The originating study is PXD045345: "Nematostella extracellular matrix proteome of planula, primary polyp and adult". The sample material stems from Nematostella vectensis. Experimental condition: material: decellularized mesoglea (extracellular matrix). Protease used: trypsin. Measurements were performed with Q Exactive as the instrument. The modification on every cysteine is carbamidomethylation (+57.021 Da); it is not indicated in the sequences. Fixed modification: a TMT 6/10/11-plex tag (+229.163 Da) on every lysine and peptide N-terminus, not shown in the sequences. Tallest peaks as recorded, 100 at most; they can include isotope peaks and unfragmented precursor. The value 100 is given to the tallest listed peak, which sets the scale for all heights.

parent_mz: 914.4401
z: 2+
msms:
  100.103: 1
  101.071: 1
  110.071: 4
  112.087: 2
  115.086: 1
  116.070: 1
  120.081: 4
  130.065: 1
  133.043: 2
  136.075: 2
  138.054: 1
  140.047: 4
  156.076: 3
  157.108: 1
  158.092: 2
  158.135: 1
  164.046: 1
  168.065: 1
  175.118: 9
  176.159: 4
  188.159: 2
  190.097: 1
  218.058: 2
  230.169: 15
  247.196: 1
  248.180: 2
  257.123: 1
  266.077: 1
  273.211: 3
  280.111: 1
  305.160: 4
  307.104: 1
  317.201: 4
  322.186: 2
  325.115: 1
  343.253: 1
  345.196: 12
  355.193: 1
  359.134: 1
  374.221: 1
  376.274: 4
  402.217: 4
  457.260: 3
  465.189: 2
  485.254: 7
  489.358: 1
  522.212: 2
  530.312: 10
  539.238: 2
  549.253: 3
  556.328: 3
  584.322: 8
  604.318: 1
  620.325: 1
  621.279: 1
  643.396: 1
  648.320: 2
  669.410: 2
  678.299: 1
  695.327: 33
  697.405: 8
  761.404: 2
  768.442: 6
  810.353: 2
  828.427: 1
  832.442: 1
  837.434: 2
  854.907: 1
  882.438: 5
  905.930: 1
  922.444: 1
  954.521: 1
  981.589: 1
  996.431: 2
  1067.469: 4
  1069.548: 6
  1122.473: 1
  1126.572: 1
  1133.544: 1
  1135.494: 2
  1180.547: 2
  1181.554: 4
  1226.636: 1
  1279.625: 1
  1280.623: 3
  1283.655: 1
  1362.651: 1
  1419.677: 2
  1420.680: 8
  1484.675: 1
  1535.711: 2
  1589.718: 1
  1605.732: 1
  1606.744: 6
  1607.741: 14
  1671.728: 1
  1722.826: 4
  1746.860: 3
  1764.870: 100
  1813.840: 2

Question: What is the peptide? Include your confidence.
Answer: DGM[Oxidation]VIAWDGVGCFR - confident, 99%

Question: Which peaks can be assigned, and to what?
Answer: 112.087 -> imm. R-NH3, 120.081 -> imm. F, 133.043 -> imm. C(cam), 157.108 -> y1-H2O, 158.092 -> y1-NH3, 175.118 -> y1, 230.169 -> cleaved tag, 305.160 -> y2-NH3, 317.201 -> a1, 322.186 -> y2, 345.196 -> b1, 359.134 -> int(WDG), 374.221 -> a2, 402.217 -> b2, 465.189 -> y3-NH3, 485.254 -> b3-CH4SO, 522.212 -> y4-NH3, 539.238 -> y4, 549.253 -> b3, 584.322 -> b4-CH4SO, 620.325 -> a4, 621.279 -> y5-NH3, 648.320 -> b4, 678.299 -> y6-NH3, 695.327 -> y6, 697.405 -> b5-CH4SO, 761.404 -> b5, 768.442 -> b6-CH4SO, 810.353 -> y7, 832.442 -> b6, 882.438 -> precursor-CH4SO(2+), 905.930 -> precursor-NH3(2+), 954.521 -> b7-CH4SO, 996.431 -> y8, 1067.469 -> y9, 1069.548 -> b8-CH4SO, 1126.572 -> b9-CH4SO, 1133.544 -> b8, 1180.547 -> y10, 1279.625 -> y11, 1362.651 -> y12-CH4SO, 1419.677 -> y13-CH4SO

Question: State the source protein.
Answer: Uncharacterized protein (NEMVEDRAFT_v1g214960, A7SNH9), residues 611 to 624.

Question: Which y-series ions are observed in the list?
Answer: y1, y2, y4, y6, y7, y8, y9, y10 and y11.

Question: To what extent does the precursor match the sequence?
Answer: Error +0.5 ppm vs. calculated m/z 914.4396.

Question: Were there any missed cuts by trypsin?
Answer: No.